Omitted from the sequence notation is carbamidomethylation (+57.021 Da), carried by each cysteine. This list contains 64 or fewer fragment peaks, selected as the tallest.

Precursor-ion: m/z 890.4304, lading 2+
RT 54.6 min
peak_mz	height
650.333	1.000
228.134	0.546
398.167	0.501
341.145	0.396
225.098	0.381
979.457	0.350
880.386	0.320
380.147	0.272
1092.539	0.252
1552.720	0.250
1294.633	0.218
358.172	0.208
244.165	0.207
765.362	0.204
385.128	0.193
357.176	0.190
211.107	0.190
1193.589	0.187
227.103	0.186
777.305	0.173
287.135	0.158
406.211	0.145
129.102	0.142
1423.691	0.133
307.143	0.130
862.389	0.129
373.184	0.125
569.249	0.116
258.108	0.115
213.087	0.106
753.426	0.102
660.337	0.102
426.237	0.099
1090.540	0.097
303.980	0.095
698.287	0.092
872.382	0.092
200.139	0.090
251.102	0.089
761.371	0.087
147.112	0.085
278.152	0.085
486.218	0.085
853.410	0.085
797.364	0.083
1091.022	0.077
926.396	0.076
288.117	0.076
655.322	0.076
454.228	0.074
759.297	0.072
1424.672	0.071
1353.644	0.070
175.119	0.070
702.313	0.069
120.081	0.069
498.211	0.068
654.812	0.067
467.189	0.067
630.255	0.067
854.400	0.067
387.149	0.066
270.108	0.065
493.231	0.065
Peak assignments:
ion	m/z
y_1 +K	147.11
y_2 +M	278.15
y_3 +Q	406.21
y_5 +PF	650.33
y_6 +D	765.36
y_7 +D	880.39
y_8 +V	979.46
y_9 +L	1092.54
y_10 +T	1193.59
y_11 +T	1294.63
y_12 +E	1423.69
y_13 +E	1552.72
b_2 +VQ	228.13
b_3 +E	357.18
b_4 +E	486.22
y_1-H2O	129.10
b_2-NH3	211.11
b_5-H2O	569.25
a_2	200.14
int DP	213.09
int QE	258.11
int PFQ	373.18
int QEE	387.15
F immonium	120.08
Call: VQEETTLVDDPFQMK, very strong
Elemental formula: C77H122N18O28S; Theoretical neutral mass: 1778.8397 Da; Precursor error: +3.7 ppm; Backbone bonds with an ion: 12 of 14; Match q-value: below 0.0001; Source protein: Splicing factor C9orf78 (C9orf78, Q9NZ63); Position in protein: 58-72

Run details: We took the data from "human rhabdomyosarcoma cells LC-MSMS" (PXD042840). Sample origin: Homo sapiens. Sample details: strain: RD cell line; EV-A71 strain H; material: cells; medium: DMEM with 2% FBS; treatment: EV-A71 infection + vehicle (PBS); dose: MOI 0.01; time: 24 h. Digestion enzyme: trypsin. Tandem mass spectra were obtained on Q Exactive HF by means of HCD fragmentation.